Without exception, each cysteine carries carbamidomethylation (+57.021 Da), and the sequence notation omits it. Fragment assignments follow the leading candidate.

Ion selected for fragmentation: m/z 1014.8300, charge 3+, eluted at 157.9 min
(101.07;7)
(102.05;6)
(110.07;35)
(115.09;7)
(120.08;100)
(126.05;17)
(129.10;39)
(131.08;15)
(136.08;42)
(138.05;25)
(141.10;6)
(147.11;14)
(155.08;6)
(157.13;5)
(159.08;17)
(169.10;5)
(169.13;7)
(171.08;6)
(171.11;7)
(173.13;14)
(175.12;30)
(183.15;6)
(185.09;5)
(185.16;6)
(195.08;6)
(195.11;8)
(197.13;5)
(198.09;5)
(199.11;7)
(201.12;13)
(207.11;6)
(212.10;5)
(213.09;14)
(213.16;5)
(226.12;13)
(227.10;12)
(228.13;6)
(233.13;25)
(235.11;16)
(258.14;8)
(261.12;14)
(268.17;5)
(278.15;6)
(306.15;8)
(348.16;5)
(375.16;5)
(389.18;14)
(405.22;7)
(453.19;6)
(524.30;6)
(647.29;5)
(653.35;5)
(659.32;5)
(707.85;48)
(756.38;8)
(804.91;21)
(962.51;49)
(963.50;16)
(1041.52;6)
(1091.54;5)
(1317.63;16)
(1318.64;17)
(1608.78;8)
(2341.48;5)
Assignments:
- y1 +R, 175.12
- y10, 962.51
- y11 +E, 1091.54
- y13 +PE, 1317.63
- y13^2, 659.32
- y14^2 +P, 707.85
- y15^2 +P, 756.38
- y16 +P, 1608.78
- y16^2, 804.91
- b2 +SA, 159.08
- b3 +F, 306.15
- b4-18, 375.16
- a2, 131.08
- a3, 278.15
- PV-28 internal, 169.13
- VA internal, 171.11
- SP internal, 185.09
- PP internal, 195.11
- PV internal, 197.13
- TP internal, 199.11
- FS-28 internal, 207.11
- PE internal, 227.10
- PY-28 internal, 233.13
- FS internal, 235.11
- PY internal, 261.12
- PVA internal, 268.17
- SPY internal, 348.16
- PYQ internal, 389.18
- PVAH internal, 405.22
- PPEE internal, 453.19
- imm Q, 101.07
- imm E, 102.05
- imm H, 110.07
- imm F, 120.08
- imm Y, 136.08
- y13 isotope, 1318.64
Top candidate: SAFSPYQTPVAHFPPPPEEPTATAAFGAR at M+1 (80%) / SAFSPYQ[+0.9840]TPVAHFPPPPEEPTATAAFGAR (10%)
Protein: Histone-lysine N-methyltransferase SETD1B (SETD1B, Q9UPS6) | Protein positions: 395-423 | Precursor neutral mass: 3041.468 Da (M+1 peak)

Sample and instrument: The specimen is from Homo sapiens. Cleavage enzyme: trypsin. The method of fragmentation was HCD.